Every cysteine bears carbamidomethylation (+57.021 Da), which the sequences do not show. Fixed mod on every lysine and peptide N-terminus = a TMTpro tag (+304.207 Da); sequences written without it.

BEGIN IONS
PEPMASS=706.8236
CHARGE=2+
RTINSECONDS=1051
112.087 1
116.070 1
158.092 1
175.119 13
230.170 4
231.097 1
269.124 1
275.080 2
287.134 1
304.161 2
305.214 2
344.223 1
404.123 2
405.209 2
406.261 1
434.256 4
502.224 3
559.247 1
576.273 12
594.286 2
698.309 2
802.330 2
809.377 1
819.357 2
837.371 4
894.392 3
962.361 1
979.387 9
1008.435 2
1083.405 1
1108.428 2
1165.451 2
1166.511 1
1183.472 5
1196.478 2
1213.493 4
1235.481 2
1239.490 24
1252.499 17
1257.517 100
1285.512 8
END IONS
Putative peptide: ECNEGNTER
P(correct): 0.99
Modifications: only the fixed ones | Mass error: +0.3 ppm | Matched intensity: 29% | Bond coverage: 7 of 8 | Protein: Ubiquitin carboxyl-terminal hydrolase 34 (Usp34, Q6ZQ93) | Residues: 110-118 | Taxon: Mus musculus | Neutral mass: 1411.633 Da | Order not fixed by the main ion series: N3-E4
Marked peaks: 175.119 is y1; 304.161 is y2; 405.209 is y3; 576.273 is y5; 819.357 is y7; 979.387 is y8; 434.256 is b1; 594.286 is b2; 837.371 is b4; 894.392 is b5; 1008.435 is b6; 158.092 is y1-17; 287.134 is y2-17; 502.224 is y4-17; 559.247 is y5-17; 802.330 is y7-17; 962.361 is y8-17; 406.261 is a1; 809.377 is a4; 698.309 is prec-17^2; 404.123 is int. CNE; 112.087 is immonium R-17; 305.214 is tag ion

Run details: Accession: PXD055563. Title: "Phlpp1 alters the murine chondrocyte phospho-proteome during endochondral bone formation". Species of origin: Mus musculus. Recorded for this sample: material: chondrocytes; extract: total protein (unenriched); fraction: 02. Proteolytic enzyme: trypsin. Acquisition was done on Orbitrap Fusion Lumos.